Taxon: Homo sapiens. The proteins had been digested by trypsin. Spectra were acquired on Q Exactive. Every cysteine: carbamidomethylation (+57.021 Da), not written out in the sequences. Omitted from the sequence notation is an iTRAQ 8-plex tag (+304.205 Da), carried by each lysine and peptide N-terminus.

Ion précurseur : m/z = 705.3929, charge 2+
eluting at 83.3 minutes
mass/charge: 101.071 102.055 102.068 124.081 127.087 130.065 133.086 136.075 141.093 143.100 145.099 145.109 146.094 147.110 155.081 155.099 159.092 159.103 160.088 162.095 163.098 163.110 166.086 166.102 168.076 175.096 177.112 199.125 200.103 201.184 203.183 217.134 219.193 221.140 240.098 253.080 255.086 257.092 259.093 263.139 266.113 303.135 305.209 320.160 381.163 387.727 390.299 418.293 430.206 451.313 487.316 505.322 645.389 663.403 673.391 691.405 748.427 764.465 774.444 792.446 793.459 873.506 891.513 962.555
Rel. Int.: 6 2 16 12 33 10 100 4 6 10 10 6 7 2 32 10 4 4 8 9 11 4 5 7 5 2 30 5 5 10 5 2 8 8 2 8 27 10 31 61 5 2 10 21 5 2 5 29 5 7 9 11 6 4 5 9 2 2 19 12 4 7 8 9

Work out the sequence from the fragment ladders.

For precursor m/z 705.3929 and charge 2+: neutral mass 1408.771 Da.

Take water plus a proton (19.018) as the start and read the y series from the C-terminus:
y1 166.086: +147.068 = F
y2 263.139: +97.053 = P
y3 320.160: +57.021 = G
Step from the final y ion to the whole peptide (MH+): 1089.62 = a gap, left open

b fragments, read from the N-terminus, starting with one proton (1.007):
b1 418.293: +417.286 = L/I with the terminal +304.21
b2 505.322: +87.029 = S
b3 691.405: +186.083 = W
b4 792.446: +101.041 = T
b5 891.513: +99.067 = V
b6 962.555: +71.042 = A

Given the precursor mass, the b ion at 962.555 and the y ion at 320.160 break bonds that are 128.07 apart: Q

The match is LSWTVAQGPF (calculated mass 1408.766 Da). Note that the steps do not separate L from I.

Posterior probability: 0.99
Peak identities:
ion	m/z
immonium Q	101.07
immonium W	159.09
y1	166.09
y2	263.14
cleaved tag	305.21
y3	320.16
a1	390.30
b1	418.29
y4-H2O	430.21
b2-H2O	487.32
b2	505.32
a3	663.40
b3-H2O	673.39
b3	691.41
b4-H2O	774.44
b4	792.45
b5-H2O	873.51
b5	891.51
b6	962.56